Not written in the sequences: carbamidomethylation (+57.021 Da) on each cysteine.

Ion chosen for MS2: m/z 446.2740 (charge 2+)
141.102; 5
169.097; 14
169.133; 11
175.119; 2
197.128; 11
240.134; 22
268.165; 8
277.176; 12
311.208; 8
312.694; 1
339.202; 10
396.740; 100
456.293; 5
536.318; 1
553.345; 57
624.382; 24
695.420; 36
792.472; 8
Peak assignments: [(141.102, "internal PA-CO"), (169.097, "internal PA"), (169.133, "a2"), (175.119, "y1"), (197.128, "b2"), (240.134, "internal PAA"), (268.165, "b3"), (277.176, "y5++"), (311.208, "a4"), (312.694, "y6++"), (339.202, "b4"), (396.740, "y8++"), (456.293, "y4"), (536.318, "y5-NH3"), (553.345, "y5"), (624.382, "y6"), (695.420, "y7"), (792.472, "y8")]
Peptide call: VPAAPPALR
How sure: 0.99
Modified residues: none
Molecular formula: C41H70N12O10
Monoisotopic mass: 890.5338 Da
Bonds covered: 6 of 8
Precursor neutral mass: 890.533 Da
Residues the ladder does not order: P6-L8

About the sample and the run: Peptide fragmentation: HCD. No biological sample was used; the peptides were synthesised.